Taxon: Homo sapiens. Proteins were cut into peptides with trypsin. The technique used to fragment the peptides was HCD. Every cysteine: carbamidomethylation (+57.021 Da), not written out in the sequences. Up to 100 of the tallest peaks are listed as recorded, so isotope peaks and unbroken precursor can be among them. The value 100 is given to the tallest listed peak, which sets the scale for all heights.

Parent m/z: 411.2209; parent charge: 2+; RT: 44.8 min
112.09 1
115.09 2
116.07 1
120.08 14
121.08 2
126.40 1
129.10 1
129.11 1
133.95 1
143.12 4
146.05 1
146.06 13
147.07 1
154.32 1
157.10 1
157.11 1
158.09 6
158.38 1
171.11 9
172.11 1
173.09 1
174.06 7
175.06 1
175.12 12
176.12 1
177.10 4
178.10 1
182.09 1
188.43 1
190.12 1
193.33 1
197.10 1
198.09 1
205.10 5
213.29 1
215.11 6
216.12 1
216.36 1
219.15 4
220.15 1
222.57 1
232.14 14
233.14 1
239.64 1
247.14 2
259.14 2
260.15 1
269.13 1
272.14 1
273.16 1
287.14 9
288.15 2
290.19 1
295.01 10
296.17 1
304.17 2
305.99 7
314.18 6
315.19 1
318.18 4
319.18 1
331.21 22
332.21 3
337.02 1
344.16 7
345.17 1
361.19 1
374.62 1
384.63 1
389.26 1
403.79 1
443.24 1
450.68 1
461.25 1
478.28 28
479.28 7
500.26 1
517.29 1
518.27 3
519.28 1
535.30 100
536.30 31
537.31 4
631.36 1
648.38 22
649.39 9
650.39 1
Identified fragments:
- y_1+, 175.12
- y_2+, 232.14
- y_3+, 331.21
- y_4+, 478.28
- y_4++, 239.64
- y_5+, 535.30
- y_6+, 648.38
- b_1+, 174.06
- b_2+, 287.14
- b_3+, 344.16
- y_1-H2O+, 157.11
- y_1-NH3+, 158.09
- y_2-NH3+, 215.11
- y_3-NH3+, 314.18
- y_4-NH3+, 461.25
- y_5-NH3+, 518.27
- y_6-NH3+, 631.36
- b_2-H2O+, 269.13
- a_1+, 146.06
- internal VG-CO, 129.10
- internal LG-CO, 143.12
- internal VG, 157.10
- internal LG, 171.11
- internal GF-CO, 177.10
- internal GF, 205.10
- internal FV-CO, 219.15
- internal FV, 247.14
- internal GFV, 304.17
- internal LGF, 318.18
- internal GFVG, 361.19
- imm R-NH3, 112.09
- imm F, 120.08
- imm R, 129.11
- imm F iso1, 121.08
- a_1+ iso1, 147.07
- b_1+ iso1, 175.06
- y_1+ iso1, 176.12
- internal GF-CO iso1, 178.10
- y_2-NH3+ iso1, 216.12
- internal FV-CO iso1, 220.15
- y_2+ iso1, 233.14
- b_2+ iso1, 288.15
- y_3-NH3+ iso1, 315.19
- internal LGF iso1, 319.18
- y_3+ iso1, 332.21
- b_3+ iso1, 345.17
- y_4+ iso1, 479.28
- y_5-NH3+ iso1, 519.28
- y_5+ iso1, 536.30
- y_5+ iso2, 537.31
- y_6+ iso1, 649.39
- y_6+ iso2, 650.39
Potential peptides:
1. (ac)-MLGFVGR [high]
PTMs: acetylation on the N-terminus
Molecular formula: C37H60N10O9S
Monoisotopic mass: 820.4265 Da
Protein's organism: Homo sapiens
Neutral mass: 820.427 Da